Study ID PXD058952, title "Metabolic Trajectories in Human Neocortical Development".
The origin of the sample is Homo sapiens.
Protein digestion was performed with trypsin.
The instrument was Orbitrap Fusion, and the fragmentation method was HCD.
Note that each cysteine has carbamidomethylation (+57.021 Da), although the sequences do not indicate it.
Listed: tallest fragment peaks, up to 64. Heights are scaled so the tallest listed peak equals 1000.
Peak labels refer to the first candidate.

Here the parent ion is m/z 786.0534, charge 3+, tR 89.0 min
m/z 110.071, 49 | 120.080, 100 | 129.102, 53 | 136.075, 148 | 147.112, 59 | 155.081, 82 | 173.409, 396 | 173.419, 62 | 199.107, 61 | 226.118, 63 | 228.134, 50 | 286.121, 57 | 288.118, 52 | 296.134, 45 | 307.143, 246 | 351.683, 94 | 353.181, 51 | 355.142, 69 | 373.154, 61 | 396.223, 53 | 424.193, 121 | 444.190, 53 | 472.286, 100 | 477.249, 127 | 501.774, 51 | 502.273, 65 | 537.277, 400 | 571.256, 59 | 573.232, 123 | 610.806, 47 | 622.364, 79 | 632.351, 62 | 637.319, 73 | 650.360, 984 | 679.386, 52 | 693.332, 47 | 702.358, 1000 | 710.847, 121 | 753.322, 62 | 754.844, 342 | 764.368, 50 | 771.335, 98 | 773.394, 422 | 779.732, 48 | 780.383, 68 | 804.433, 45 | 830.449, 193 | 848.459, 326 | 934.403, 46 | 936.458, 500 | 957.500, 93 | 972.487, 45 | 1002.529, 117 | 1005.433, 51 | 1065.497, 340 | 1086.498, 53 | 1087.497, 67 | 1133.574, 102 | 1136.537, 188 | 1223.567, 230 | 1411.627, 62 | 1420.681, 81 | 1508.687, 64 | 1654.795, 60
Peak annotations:
| m/z | ion |
|---|---|
| 147.112 | y1 |
| 307.143 | y2 |
| 477.249 | y4 |
| 702.358 | y6 |
| 351.683 | y6++ |
| 773.394 | y7 |
| 936.458 | y8 |
| 1065.497 | y9 |
| 1136.537 | y10 |
| 1223.567 | y11 |
| 1411.627 | y13 |
| 1508.687 | y14 |
| 754.844 | y14++ |
| 296.134 | b3 |
| 424.193 | b5 |
| 537.277 | b6 |
| 650.360 | b7 |
| 848.459 | b9 |
| 1002.529 | b11 |
| 501.774 | b11++ |
| 1133.574 | b12 |
| 610.806 | b13++ |
| 1420.681 | b15 |
| 710.847 | b15++ |
| 1654.795 | b17 |
| 129.102 | y1-H2O |
| 632.351 | b7-H2O |
| 830.449 | b9-H2O |
| 637.319 | b14-H2O++ |
| 622.364 | a7 |
| 155.081 | PG internal |
| 199.107 | PT internal |
| 226.118 | PQ internal |
| 286.121 | PGM internal |
| 288.118 | SAE internal |
| 353.181 | PTPG internal |
| 373.154 | PGMS internal |
| 396.223 | PQGI internal |
| 444.190 | PGMSA internal |
| 571.256 | PTPGMS internal |
| 573.232 | PGMSAE internal |
| 110.071 | imm. H |
| 136.075 | imm. Y |
Hits:
1. SAHGALIPTPGMSAEYAPQGICK (confident, 99%)
Modifications: only the fixed ones; Monoisotopic mass: 2355.1351 Da; Precursor mass error: +1.4 ppm; Share of listed intensity explained: 82%; Bond coverage: 16 of 22; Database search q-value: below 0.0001; Order taken from the database: S1-H3, G4-A5, P8-T9, P18-Q19, G20-I21